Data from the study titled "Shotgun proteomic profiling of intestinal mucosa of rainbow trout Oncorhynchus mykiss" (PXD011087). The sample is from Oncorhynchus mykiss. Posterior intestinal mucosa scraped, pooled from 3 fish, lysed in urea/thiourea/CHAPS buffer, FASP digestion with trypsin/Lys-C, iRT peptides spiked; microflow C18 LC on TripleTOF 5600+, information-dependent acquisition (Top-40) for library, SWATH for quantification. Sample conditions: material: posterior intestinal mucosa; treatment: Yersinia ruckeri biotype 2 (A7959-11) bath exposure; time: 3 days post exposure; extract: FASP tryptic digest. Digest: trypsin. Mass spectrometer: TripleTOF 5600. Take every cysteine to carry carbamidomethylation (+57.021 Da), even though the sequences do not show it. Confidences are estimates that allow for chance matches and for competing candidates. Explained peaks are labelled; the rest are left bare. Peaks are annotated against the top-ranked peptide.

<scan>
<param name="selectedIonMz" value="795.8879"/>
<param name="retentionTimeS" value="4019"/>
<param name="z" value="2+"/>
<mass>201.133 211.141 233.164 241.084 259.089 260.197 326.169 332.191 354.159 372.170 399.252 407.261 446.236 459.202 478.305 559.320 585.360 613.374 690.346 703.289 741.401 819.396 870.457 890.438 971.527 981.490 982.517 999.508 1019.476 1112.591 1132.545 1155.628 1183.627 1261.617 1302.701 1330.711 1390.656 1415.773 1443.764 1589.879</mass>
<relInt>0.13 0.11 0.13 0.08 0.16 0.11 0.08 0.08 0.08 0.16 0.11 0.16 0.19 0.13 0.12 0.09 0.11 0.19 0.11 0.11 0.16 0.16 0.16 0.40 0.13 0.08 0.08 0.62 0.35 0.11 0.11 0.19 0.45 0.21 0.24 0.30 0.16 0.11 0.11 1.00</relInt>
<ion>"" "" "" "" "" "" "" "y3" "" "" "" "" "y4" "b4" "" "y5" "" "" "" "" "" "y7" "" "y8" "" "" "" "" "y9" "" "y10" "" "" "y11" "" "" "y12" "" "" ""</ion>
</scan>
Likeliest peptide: SIEELEAEMLNGQK - very strong
Modified residues: none; Elemental formula: C66H111N17O26S; Precursor error: +0.4 ppm